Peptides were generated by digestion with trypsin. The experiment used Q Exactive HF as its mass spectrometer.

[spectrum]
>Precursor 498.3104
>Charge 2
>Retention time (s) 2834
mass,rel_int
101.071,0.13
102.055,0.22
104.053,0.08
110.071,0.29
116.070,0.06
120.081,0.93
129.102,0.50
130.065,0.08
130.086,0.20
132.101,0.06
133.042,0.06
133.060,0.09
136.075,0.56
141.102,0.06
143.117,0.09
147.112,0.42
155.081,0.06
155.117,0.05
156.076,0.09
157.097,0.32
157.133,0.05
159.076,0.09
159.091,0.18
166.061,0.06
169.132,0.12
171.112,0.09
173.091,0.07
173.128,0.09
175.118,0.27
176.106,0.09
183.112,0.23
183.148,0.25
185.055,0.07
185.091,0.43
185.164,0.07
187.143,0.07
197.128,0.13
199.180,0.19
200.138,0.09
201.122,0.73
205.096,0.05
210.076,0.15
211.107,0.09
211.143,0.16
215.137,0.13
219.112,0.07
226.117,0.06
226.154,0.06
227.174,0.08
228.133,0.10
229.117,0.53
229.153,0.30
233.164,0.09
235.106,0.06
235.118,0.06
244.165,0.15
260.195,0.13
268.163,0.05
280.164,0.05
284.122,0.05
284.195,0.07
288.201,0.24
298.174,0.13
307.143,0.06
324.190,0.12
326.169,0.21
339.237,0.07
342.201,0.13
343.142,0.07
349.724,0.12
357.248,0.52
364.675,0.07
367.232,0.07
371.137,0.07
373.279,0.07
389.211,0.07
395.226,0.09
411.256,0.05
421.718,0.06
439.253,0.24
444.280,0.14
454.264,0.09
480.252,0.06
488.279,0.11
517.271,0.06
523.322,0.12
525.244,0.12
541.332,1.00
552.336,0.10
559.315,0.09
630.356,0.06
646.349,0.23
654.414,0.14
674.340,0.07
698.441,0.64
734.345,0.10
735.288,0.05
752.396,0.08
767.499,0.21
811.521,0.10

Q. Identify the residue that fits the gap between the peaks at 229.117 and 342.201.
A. The gap equals 113.084 and corresponds to leucine or isoleucine (L/I), which has a residue mass of 113.084.

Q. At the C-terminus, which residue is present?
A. Lysine (K)

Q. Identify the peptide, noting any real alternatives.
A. EVLIPSPLK
ID confidence: 99%

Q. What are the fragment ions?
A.
a1: 102.06
y1-H2O: 129.10
y1-NH3: 130.09
y1: 147.11
a2: 201.12
b2-H2O: 211.11
b2: 229.12
y2: 260.20
int(IPS-H2O): 280.16
int(IPS): 298.17
b3-H2O: 324.19
y3-H2O: 339.24
b3: 342.20
y3: 357.25
int(IPSP): 395.23
int(LIPS): 411.26
y4: 444.28
y5-H2O: 523.32
y5: 541.33
b5: 552.34
y6: 654.41
y7: 767.50

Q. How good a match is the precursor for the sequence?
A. The calculated m/z is 498.3104, so the error is 0.0 ppm.